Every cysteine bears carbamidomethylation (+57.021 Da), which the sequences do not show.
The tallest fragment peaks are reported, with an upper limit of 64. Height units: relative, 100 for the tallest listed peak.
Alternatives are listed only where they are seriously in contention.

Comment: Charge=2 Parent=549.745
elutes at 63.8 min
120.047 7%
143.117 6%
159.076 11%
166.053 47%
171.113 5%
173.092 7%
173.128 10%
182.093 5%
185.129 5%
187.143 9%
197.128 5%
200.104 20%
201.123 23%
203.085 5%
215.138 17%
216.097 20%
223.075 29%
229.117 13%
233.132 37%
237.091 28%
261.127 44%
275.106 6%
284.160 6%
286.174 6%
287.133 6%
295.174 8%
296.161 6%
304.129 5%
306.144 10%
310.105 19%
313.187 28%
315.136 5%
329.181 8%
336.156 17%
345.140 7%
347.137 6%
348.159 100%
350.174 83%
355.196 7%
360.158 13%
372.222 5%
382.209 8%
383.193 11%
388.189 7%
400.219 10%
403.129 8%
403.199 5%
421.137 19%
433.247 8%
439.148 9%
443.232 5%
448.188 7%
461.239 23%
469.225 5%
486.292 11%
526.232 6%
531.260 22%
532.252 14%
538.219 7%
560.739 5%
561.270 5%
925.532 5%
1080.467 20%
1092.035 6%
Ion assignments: 159.076: y2-CH4SO, 166.053: y1, 187.143: a2, 197.128: b2-H2O, 215.138: b2, 223.075: y2, 284.160: b3-H2O, 310.105: y3, 421.137: y4-H2O, 439.148: y4, 538.219: y5, 561.270: b5
Call: LTSQMVESGM(+15.99) [99%]
Elemental formula: C43H75N11O18S2
Theoretical neutral mass: 1097.4733 Da
Explained intensity: 20%
Bonds covered: 6 of 9
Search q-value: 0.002
Order taken from the database: L1-T2, S3-M5

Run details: Species sampled: Schaalia odontolytica. Peptides were generated by digestion with trypsin. Instrument: Orbitrap Fusion.